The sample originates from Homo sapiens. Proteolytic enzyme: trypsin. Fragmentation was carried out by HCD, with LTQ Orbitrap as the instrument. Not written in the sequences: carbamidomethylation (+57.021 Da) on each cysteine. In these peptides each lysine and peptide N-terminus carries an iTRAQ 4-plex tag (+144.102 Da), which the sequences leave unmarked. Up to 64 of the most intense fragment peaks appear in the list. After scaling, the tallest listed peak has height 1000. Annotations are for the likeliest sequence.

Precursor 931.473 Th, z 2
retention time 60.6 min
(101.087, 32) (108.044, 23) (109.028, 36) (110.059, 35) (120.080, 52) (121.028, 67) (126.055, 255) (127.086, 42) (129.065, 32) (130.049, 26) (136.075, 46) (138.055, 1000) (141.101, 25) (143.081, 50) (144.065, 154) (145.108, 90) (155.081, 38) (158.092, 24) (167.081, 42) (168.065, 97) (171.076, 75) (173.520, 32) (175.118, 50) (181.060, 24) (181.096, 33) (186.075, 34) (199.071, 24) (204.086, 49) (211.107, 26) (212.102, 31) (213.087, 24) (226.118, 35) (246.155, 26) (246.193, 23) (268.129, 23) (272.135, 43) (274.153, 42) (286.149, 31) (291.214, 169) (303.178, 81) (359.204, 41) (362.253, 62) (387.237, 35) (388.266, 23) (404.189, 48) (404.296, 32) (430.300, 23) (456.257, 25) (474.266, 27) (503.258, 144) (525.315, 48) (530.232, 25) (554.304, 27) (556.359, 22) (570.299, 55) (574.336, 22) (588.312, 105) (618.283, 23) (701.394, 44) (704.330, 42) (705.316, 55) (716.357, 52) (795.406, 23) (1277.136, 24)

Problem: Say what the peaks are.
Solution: y1 = 175.118 | y2 = 303.178 | y4 = 503.258 | y5 = 618.283 | y6 = 705.316 | b1 = 274.153 | b2 = 387.237 | b3 = 474.266 | b4 = 588.312 | b5 = 701.394 | y1-NH3 = 158.092 | y2-NH3 = 286.149 | b3-H2O = 456.257 | b4-H2O = 570.299 | a1 = 246.155 | whole tag = 145.108

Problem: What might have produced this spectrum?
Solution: Q(+0.98)ISNLQQSISDAEQR, probability 99%

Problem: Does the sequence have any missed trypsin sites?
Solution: The peptide contains none.

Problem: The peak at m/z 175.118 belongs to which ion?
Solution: m/z: 175.118 | Ion: y1 | Description: the last residue (R), charge 1+

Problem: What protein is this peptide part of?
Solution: Keratin, type II cytoskeletal 1 (KRT1, P04264), residues 418 to 432.

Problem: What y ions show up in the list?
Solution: y1, y2, y4, y5 and y6.